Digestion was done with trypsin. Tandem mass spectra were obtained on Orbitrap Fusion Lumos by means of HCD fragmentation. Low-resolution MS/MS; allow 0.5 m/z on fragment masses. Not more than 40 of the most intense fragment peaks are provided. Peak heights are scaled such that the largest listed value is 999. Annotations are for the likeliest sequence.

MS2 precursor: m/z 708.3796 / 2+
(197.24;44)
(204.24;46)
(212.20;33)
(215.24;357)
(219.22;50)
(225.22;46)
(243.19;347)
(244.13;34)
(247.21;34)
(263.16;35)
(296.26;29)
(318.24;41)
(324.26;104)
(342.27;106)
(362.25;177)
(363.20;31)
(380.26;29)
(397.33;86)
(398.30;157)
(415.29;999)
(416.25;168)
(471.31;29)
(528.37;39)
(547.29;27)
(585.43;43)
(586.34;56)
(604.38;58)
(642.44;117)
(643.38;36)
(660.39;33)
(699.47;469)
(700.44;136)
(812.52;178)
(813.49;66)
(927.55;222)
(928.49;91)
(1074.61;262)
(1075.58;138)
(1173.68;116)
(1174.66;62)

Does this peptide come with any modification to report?
No modification to report.

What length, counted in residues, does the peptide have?
It has 14 residues.

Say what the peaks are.
  204.24 y2+ +GK
  318.24 y3+ +N
  415.29 y4+ +P
  528.37 y5+ +I
  585.43 y6+ +G
  642.44 y7+ +G
  812.52 y9+ +IG
  927.55 y10+ +D
  1074.61 y11+ +F
  1173.68 y12+ +V
  243.19 b2+ +EI
  342.27 b3+ +V
  604.38 b5+ +FD
  397.33 y4-H2O+
  398.30 y4-NH3+
  225.22 b2-H2O+
  324.26 b3-H2O+
  471.31 b4-H2O+
  586.34 b5-H2O+
  215.24 a2+
  416.25 y4+ isotope
  643.38 y7+ isotope
  928.49 y10+ isotope
  1075.58 y11+ isotope
  1174.66 y12+ isotope

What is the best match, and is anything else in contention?
#1 EIVFDIGGGIPNGK	secure

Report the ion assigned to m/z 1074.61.
At m/z 1074.61: y11+, corresponding to the last 11 residues (FDIGGGIPNGK), charge 1+.

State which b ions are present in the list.
b2, b3 and b5.